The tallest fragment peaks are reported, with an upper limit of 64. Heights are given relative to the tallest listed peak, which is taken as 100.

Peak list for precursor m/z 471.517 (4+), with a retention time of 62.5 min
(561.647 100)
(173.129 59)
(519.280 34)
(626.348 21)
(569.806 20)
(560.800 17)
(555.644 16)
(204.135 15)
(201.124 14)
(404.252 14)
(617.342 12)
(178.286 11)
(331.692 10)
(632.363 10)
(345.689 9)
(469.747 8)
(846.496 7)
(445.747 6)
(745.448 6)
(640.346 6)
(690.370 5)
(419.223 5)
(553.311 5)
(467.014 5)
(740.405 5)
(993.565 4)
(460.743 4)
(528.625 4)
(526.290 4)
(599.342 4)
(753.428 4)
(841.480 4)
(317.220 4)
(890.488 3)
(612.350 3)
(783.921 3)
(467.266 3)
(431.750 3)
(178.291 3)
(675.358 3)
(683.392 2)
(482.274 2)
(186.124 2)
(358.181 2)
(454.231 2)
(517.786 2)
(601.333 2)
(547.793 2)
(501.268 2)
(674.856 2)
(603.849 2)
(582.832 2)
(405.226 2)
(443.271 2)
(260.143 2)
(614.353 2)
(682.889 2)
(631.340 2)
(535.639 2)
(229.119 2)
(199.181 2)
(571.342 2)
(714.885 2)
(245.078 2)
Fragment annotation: 173.129 (a2), 186.124 (y2-H2O), 201.124 (b2), 204.135 (y2), 229.119 (int. LD), 260.143 (y5(2+)), 317.220 (y3), 404.252 (y4), 445.747 (b8(2+)), 467.014 (p-H2O(4+)), 467.266 (p-H2O(4+) 13C), 482.274 (int. VRPE), 501.268 (y5-H2O), 519.280 (y5), 528.625 (y14(3+)), 560.800 (b10-H2O(2+)), 561.647 (y15(3+)), 569.806 (b10(2+)), 599.342 (y16(3+)), 601.333 (y11(2+)), 614.353 (y6-H2O), 617.342 (b11-H2O(2+)), 626.348 (b11(2+)), 632.363 (y6), 682.889 (b12(2+)), 683.392 (b12(2+) 13C), 740.405 (b13(2+)), 745.448 (y7), 753.428 (b7), 783.921 (b14(2+)), 846.496 (y8), 890.488 (b8), 993.565 (y9)
Proposed sequence: SIVRPEAHFTLLDSLGK (confident, 99%)
Mods: none; Elemental formula: C85H139N23O25; Explained intensity: 75%; Bonds covered: 13 of 16; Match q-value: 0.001; Source protein: Ribosomal RNA small subunit methyltransferase G (rsmG, P0A6U7); Termini: one end was not made by the enzyme; Residues the ladder does not order: R4-E6, G16-K17

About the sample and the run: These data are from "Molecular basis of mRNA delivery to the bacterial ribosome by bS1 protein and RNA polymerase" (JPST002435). Species sampled: Escherichia coli. Sample details: fraction: peptide SEC fraction 9. Enzymatic digestion was performed using trypsin. Mass spectrometer Orbitrap Fusion Lumos, fragmentation HCD.